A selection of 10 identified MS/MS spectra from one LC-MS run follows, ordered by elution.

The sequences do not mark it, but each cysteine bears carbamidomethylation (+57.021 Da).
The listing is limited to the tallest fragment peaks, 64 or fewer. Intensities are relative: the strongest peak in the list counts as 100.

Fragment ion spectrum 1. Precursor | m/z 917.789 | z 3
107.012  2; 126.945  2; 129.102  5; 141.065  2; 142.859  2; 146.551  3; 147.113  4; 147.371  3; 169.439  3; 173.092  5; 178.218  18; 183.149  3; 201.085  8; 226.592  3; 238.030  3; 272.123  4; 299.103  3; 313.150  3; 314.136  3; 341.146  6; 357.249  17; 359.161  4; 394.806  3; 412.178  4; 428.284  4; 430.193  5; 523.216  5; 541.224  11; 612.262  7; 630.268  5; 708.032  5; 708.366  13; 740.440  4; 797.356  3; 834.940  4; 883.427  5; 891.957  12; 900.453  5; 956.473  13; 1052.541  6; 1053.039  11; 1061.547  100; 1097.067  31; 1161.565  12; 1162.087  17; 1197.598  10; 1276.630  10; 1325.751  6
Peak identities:
y1 +K	147.113
y3 +PI	357.249
y4 +A	428.284
y14	1325.751
y19²⁺	834.940
y20²⁺ +N	891.957
y21²⁺ +E	956.473
y23²⁺ +PL	1061.547
y24²⁺ +A	1097.067
y25²⁺ +E	1161.565
b2 +AE	201.085
b4 +GT	359.161
b5 +A	430.193
b7 +EA	630.268
y1-H2O	129.102
y20-NH3²⁺	883.427
y23-H2O²⁺	1052.541
y23-NH3²⁺	1053.039
b4-H2O	341.146
b5-H2O	412.178
b6-H2O	541.224
b7-H2O	612.262
a2	173.092
int(AEA)	272.123
Ranked matches:
1. AEGTAEAPLENGGGGDSGAGALERGVAPIK 90%

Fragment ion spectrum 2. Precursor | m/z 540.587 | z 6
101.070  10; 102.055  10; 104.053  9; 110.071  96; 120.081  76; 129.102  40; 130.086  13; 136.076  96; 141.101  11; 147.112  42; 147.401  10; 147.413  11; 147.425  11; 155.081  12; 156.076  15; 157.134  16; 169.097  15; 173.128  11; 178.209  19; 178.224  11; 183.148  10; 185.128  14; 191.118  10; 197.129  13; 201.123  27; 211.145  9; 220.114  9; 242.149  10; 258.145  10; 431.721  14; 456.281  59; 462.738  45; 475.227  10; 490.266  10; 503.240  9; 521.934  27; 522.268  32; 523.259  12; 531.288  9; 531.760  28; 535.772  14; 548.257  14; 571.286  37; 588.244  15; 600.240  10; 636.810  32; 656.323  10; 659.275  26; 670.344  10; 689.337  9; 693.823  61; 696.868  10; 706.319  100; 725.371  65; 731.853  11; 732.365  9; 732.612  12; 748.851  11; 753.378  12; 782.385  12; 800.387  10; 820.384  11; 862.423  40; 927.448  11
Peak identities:
y7	725.371
y8 +H	862.423
y8²⁺	431.721
y10²⁺ +AH	535.772
y11²⁺ +A	571.286
y12²⁺ +M	636.810
y13²⁺ +N	693.823
y15²⁺ +NV	800.387
b5	588.244
b6 +A	659.275
b13²⁺	706.319
b15²⁺ +PM	820.384
b18³⁺ +NVN	656.323
y4-NH3	523.259
int(AP-CO)	141.101
int(GP)	155.081
int(AP)	169.097
int(QL)	242.149
Q immonium	101.070
E immonium	102.055
M immonium	104.053
H immonium	110.071
F immonium	120.081
Y immonium	136.076
Ranked matches:
1. SEHYAAPQLHGYGPMNVNMAAHHGAGAFFR 90%

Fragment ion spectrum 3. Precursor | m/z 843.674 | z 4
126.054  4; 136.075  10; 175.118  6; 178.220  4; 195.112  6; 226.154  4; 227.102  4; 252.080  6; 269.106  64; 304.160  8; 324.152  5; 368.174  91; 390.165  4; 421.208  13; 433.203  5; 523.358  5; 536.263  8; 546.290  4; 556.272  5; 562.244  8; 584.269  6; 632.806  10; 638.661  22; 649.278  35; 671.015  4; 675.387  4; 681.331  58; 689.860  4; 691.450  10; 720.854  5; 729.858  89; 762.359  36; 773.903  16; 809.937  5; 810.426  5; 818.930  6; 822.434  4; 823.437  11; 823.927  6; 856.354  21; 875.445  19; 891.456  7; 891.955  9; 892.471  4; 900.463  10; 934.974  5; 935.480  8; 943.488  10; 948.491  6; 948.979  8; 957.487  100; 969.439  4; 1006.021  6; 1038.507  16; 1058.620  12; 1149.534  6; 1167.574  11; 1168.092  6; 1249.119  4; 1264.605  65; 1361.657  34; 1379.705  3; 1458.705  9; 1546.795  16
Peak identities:
y1 +R	175.118
y2 +E	304.160
y3 +E	433.203
y4 +E	562.244
y5 +S	649.278
y6 +L	762.359
y7 +L	875.445
y8 +Y	1038.507
y10 +PE	1264.605
y10²⁺	632.806
y11 +P	1361.657
y11²⁺	681.331
y12 +P	1458.705
y12²⁺	729.858
b2 +MH	269.106
b3 +V	368.174
b5 +PA	536.263
b10	1058.620
b16²⁺	818.930
b16³⁺	546.290
b17²⁺ +Y	900.463
b18²⁺ +N	957.487
b18³⁺	638.661
b19²⁺ +P	1006.021
b19³⁺	671.015
b23²⁺	1249.119
y9-H2O	1149.534
y12-H2O²⁺	720.854
b16-NH3²⁺	810.426
b17-H2O²⁺	891.456
b17-NH3²⁺	891.955
b18-H2O²⁺	948.491
b18-NH3²⁺	948.979
int(PP)	195.112
int(PK)	226.154
int(PE)	227.102
int(PPE)	324.152
int(PEY)	390.165
int(PPPE)	421.208
int(PKLAL)	523.358
int(PPPEY)	584.269
Y immonium	136.075
b17-NH3²⁺+i	892.471
Ranked matches:
1. MHVPAPKLALPGHAESYNPPPEYLLSEEER 99%

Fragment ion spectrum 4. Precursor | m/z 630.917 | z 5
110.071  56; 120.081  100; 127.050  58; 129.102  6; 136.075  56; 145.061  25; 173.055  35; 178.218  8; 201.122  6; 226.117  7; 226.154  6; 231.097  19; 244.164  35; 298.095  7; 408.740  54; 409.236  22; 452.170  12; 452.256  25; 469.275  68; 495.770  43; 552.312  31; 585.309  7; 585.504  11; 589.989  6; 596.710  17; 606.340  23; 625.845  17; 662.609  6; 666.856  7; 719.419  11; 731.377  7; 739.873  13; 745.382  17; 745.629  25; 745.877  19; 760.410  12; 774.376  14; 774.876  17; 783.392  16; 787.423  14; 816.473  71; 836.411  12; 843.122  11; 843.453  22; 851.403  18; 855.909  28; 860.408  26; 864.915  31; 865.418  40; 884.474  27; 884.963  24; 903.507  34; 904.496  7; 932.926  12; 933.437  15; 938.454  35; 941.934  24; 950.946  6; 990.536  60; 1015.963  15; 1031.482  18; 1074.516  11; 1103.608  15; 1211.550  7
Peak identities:
y2 +PK	244.164
y4 +PQ	469.275
y5 +H	606.340
y6 +L	719.419
y7 +P	816.473
y7²⁺	408.740
y8 +S	903.507
y8²⁺	452.256
y9 +S	990.536
y9²⁺	495.770
y10 +L	1103.608
y10²⁺	552.312
y11²⁺ +F	625.845
y16²⁺	884.474
y16³⁺	589.989
y24³⁺	843.122
b2 +GD	173.055
b19²⁺	950.946
y1-H2O	129.102
y2-H2O	226.154
b18-H2O²⁺	860.408
b19-H2O²⁺	941.934
b20-NH3²⁺	1015.963
a2	145.061
int(LS)	201.122
int(PQ)	226.117
int(CH)	298.095
int(GPCH)	452.170
H immonium	110.071
F immonium	120.081
Y immonium	136.075
y7²⁺+i	409.236
y24³⁺+i	843.453
y16²⁺+i	884.963
y8+i	904.496
Ranked matches:
1. GDGPCHPAAGVNIHPVASYFLSSPLHPQPK 90%

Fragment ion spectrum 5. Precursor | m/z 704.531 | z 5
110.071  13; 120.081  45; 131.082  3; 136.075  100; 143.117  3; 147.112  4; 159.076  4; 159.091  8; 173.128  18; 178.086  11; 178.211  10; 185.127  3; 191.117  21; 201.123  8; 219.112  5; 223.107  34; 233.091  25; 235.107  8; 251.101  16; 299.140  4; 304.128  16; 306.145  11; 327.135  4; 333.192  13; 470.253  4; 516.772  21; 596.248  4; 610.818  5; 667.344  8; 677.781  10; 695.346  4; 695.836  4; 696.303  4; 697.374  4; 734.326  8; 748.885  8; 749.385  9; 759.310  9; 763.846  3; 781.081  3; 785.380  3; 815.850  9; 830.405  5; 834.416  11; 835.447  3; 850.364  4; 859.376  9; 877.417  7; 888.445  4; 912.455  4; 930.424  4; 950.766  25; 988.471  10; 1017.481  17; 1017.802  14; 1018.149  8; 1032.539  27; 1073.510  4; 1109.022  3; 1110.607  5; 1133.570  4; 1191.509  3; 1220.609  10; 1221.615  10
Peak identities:
y1 +K	147.112
y2 +W	333.192
y3 +H	470.253
y5 +NL	697.374
y6 +H	834.416
y8 +PT	1032.539
y8²⁺	516.772
y9 +T	1133.570
y10 +S	1220.609
y10²⁺	610.818
y11²⁺ +I	667.344
y12²⁺ +Y	748.885
y13²⁺ +Y	830.405
y17²⁺	1073.510
y18²⁺ +A	1109.022
y19³⁺ +H	785.380
y21³⁺ +EF	877.417
y23³⁺ +GY	950.766
y24³⁺ +L	988.471
y25³⁺ +S	1017.481
b2 +YS	251.101
b16²⁺	930.424
b2-H2O	233.091
b3-H2O	304.128
a2	223.107
int(SA-CO)	131.082
int(SA)	159.076
int(SL-CO)	173.128
int(AF-CO)	191.117
int(SL)	201.123
int(AF)	219.112
int(FS)	235.107
int(YY-CO)	299.140
int(SAF)	306.145
int(YY)	327.135
H immonium	110.071
F immonium	120.081
Y immonium	136.075
W immonium	159.091
y12²⁺+i	749.385
y25³⁺+i	1017.802
y25³⁺+2i	1018.149
y10+i	1221.615
Ranked matches:
1. YSAFSLGYEFHAGHEYYYISTPTHNLHWK 99%

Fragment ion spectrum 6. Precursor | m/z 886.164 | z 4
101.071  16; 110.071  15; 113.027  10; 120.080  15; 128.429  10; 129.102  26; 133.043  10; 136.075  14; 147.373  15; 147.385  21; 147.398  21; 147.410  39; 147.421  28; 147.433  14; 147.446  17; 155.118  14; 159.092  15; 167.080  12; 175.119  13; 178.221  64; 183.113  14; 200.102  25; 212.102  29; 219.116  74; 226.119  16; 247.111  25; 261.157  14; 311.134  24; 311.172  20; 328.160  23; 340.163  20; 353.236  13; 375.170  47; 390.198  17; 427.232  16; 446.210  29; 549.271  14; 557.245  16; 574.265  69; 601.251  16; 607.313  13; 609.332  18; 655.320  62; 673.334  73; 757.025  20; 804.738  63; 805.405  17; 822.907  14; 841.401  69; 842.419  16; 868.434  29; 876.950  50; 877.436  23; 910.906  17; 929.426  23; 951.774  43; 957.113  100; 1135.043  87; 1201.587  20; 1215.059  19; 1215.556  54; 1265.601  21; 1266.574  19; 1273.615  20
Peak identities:
y2 +NK	261.157
y3 +E	390.198
y5 +HQ	655.320
y5²⁺	328.160
y5³⁺	219.116
y6 +W	841.401
y14²⁺	929.426
y18²⁺	1135.043
y18³⁺	757.025
y19²⁺ +C	1215.059
y20²⁺ +T	1265.601
y23³⁺ +PNQ	957.113
b2 +M(+15.99)V	247.111
b3 +Q	375.170
b4 +A	446.210
b5 +Q	574.265
b6 +V	673.334
y1-H2O	129.102
b2-CH4SO	183.113
b3-CH4SO	311.172
b5-NH3	557.245
b6-CH4SO	609.332
int(QA)	200.102
int(PN)	212.102
int(PNQ)	340.163
int(VQAQ)	427.232
int(PNQTC)	601.251
Q immonium	101.071
H immonium	110.071
C(cam) immonium	133.043
W immonium	159.092
y19²⁺+i	1215.556
Ranked matches:
1. M(+15.99)VQAQVPNQTCPNTVWKIDDLMDWHQENK 90%

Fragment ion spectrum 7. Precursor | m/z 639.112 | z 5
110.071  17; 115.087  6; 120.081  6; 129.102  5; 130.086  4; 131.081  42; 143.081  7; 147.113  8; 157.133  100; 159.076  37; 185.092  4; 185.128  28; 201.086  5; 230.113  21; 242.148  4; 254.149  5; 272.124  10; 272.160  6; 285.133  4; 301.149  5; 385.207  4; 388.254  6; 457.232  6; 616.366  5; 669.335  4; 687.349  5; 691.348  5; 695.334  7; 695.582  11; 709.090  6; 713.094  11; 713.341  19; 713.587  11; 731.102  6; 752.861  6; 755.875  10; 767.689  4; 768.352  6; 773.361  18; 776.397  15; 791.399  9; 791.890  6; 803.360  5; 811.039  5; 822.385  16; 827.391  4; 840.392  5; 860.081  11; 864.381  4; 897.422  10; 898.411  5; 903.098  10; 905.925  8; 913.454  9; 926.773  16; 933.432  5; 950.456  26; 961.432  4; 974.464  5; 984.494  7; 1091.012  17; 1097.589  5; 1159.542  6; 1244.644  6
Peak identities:
y1 +K	147.113
y3 +QL	388.254
y5 +LD	616.366
y6 +C	776.397
y7 +H	913.454
y7²⁺	457.232
y8 +A	984.494
y10 +FL	1244.644
y11²⁺ +E	687.349
y12²⁺ +H	755.875
y13²⁺ +A	791.399
y15²⁺ +ND	905.925
y19²⁺	1091.012
y20²⁺ +H	1159.542
y20³⁺	773.361
y21³⁺ +F	822.385
y22³⁺ +I	860.081
y23³⁺ +E	903.098
y24³⁺ +A	926.773
y25³⁺ +A	950.456
b2 +AI	185.128
b3 +S	272.160
b14²⁺	691.348
y1-H2O	129.102
y1-NH3	130.086
y14-NH3²⁺	840.392
y15-NH3²⁺	897.422
b3-H2O	254.149
a2	157.133
int(AA-CO)	115.087
int(SA-CO)	131.081
int(AA)	143.081
int(SA)	159.076
int(AE)	201.086
int(SAA)	230.113
int(QL)	242.148
int(AAE)	272.124
int(FH)	285.133
int(SAAA)	301.149
int(AAEI)	385.207
H immonium	110.071
F immonium	120.081
y13²⁺+i	791.890
Ranked matches:
1. AISAAAEIFHGNAQNDAHEFLAHCLDQLK 99%

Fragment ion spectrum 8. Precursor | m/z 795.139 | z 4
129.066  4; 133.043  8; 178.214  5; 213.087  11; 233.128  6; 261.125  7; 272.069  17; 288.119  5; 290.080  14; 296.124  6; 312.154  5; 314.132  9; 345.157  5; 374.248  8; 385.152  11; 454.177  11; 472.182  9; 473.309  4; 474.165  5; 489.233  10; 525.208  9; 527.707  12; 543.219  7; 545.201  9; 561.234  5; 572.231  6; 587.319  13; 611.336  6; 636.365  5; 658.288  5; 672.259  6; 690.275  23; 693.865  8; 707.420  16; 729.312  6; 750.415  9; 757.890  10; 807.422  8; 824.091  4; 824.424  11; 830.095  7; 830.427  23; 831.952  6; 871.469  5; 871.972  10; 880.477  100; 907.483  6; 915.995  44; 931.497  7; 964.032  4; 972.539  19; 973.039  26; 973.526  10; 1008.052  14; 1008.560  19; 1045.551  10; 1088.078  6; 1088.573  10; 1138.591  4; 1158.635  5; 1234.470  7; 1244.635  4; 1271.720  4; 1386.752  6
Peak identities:
y4	473.309
y6 +PH	707.420
y9 +NHS	1045.551
y10 +L	1158.635
y11 +L	1271.720
y11²⁺	636.365
y12 +D	1386.752
y13²⁺ +L	750.415
y14²⁺ +Y	831.952
y15²⁺ +P	880.477
y15³⁺	587.319
y16²⁺ +A	915.995
y17²⁺ +L	972.539
y18²⁺ +A	1008.052
y19²⁺ +C	1088.078
y20²⁺ +T	1138.591
y22²⁺ +PD	1244.635
y22³⁺	830.095
b2 +EC	290.080
b5 +LSA	561.234
b6 +E	690.275
b11	1234.470
y15-H2O²⁺	871.469
y15-NH3²⁺	871.972
y16-NH3²⁺	907.483
y17-NH3²⁺	964.032
b2-H2O	272.069
b3-H2O	385.152
b4-H2O	472.182
b5-H2O	543.219
b6-H2O	672.259
int(PD)	213.087
int(PY-CO)	233.128
int(PY)	261.125
int(SAE)	288.119
int(PDT-H2O)	296.124
int(PDT)	314.132
int(CAL)	345.157
int(PDTC)	474.165
int(PYLD)	489.233
int(PDTCA)	545.201
int(PDTCAL)	658.288
C(cam) immonium	133.043
y17²⁺+i	973.039
y17²⁺+2i	973.526
y18²⁺+i	1008.560
y19²⁺+i	1088.573
Ranked matches:
1. ECLSAEPDTCALAPYLDLLNHSPHVQVK 99%

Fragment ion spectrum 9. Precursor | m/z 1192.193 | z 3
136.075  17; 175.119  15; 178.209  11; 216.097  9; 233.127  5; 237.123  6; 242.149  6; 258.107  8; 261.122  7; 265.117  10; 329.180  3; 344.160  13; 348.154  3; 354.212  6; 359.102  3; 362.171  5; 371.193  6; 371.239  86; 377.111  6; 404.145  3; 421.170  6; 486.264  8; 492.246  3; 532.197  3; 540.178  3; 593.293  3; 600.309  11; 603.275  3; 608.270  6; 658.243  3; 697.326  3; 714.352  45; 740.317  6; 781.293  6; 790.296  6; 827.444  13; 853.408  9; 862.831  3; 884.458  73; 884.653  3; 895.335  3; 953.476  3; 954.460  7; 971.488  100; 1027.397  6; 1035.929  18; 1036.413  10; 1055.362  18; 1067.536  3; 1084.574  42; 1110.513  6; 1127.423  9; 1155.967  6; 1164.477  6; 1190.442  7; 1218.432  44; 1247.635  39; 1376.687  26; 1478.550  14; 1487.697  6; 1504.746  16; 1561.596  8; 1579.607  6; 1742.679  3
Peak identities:
y1 +R	175.119
y3 +PV	371.239
y4 +D	486.264
y5 +N	600.309
y6 +N	714.352
y7 +I	827.444
y8 +G	884.458
y9 +S	971.488
y10 +L	1084.574
y11 +Y	1247.635
y12 +E	1376.687
y13 +Q	1504.746
b3 +DTC	377.111
b4 +Y	540.178
b7 +FAH	895.335
b8 +C	1055.362
b9 +Y	1218.432
b10²⁺ +P	658.243
b11 +Y	1478.550
b12 +T	1579.607
b12²⁺	790.296
b13 +Y	1742.679
b16²⁺ +TNL	1035.929
b18²⁺ +QE	1164.477
y3-NH3	354.212
y6-NH3	697.326
y9-H2O	953.476
y9-NH3	954.460
y10-NH3	1067.536
y13-NH3	1487.697
b3-H2O	359.102
b12-H2O	1561.596
b12-H2O²⁺	781.293
b13-H2O²⁺	862.831
b16-NH3²⁺	1027.397
b18-NH3²⁺	1155.967
a9	1190.442
int(TN)	216.097
int(YP-CO)	233.127
int(YT-CO)	237.123
int(LQ)	242.149
int(QE)	258.107
int(YP)	261.122
int(YT)	265.117
int(TNL)	329.180
int(PYT-H2O)	344.160
int(PYT)	362.171
int(LQE)	371.193
int(QEY)	421.170
int(YTNL)	492.246
int(AHCY)	532.197
int(PYTYTN)	740.317
Y immonium	136.075
b16²⁺+i	1036.413
Ranked matches:
1. DTCYFAHCYPYTYTNLQEYLSGINNDPVR 99%

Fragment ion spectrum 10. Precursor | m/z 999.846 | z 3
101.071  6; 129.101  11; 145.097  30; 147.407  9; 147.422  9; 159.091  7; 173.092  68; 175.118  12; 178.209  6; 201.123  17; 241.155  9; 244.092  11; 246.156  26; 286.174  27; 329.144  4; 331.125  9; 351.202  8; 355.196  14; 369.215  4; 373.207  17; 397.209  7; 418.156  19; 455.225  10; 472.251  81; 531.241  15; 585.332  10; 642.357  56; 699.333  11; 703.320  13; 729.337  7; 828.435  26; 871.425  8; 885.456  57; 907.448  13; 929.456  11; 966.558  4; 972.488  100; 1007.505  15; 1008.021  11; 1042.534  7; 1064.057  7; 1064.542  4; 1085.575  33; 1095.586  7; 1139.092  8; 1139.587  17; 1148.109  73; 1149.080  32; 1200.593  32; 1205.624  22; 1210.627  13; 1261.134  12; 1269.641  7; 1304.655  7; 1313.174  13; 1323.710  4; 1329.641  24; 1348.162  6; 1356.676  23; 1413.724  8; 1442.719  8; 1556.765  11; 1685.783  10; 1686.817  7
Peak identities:
y1 +R	175.118
y2 +A	246.156
y4 +PE	472.251
y5 +L	585.332
y6 +G	642.357
y7 +W	828.435
y8 +G	885.456
y9 +S	972.488
y10 +I	1085.575
y11 +D	1200.593
y12 +E	1329.641
y13 +L	1442.719
y14 +N	1556.765
y16²⁺ +KE	907.448
y18²⁺ +SL	1007.505
y19²⁺ +L	1064.057
y21²⁺ +PA	1148.109
y22²⁺ +D	1205.624
y23²⁺ +Q	1269.641
y24²⁺ +S	1313.174
y25²⁺ +S	1356.676
b2 +TA	173.092
b3 +L	286.174
b4 +S	373.207
b7 +SQD	703.320
b9 +PA	871.425
y4-NH3	455.225
y21-H2O²⁺	1139.092
y21-NH3²⁺	1139.587
y23-NH3²⁺	1261.134
y24-NH3²⁺	1304.655
y25-NH3²⁺	1348.162
b4-H2O	355.196
a2	145.097
int(LS)	201.123
int(QD)	244.092
int(SQD)	331.125
int(PALS)	369.215
int(DPAL)	397.209
int(SSQD)	418.156
Q immonium	101.071
W immonium	159.091
y18²⁺+i	1008.021
y19²⁺+i	1064.542
Ranked matches:
1. TALSSQDPALSLKENLEDISGWGLPEAR 99%

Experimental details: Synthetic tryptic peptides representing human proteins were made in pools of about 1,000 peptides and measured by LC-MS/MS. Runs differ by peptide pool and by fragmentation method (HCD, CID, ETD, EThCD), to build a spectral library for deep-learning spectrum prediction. Experimental condition: run type: standard; material: synthetic tryptic peptide pool. The instrument was Orbitrap Fusion ETD, and the fragmentation method was HCD. No biological sample was used; the peptides were synthesised.